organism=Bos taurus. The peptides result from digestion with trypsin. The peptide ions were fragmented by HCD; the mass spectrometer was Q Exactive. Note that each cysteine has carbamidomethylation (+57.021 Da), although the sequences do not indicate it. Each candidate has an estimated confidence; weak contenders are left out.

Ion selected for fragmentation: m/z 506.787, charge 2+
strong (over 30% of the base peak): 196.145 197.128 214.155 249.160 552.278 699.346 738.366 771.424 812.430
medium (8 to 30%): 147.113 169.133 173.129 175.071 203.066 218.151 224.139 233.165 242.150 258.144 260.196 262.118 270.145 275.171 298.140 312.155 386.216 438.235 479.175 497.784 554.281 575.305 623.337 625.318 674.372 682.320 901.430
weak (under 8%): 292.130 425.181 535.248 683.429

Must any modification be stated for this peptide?
No.

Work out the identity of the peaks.
y1 147.113, a2 214.155, y2 218.151, b2-H2O 224.139, b2 242.150, internal PVD 312.155, y7^2 386.216, precursor-H2O^2 497.784, internal PVDLE 554.281, y5 575.305, internal PVDLEA 625.318, y6 674.372, y7 771.424

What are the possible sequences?
#1 QIPVDLEAK (firm, 99%)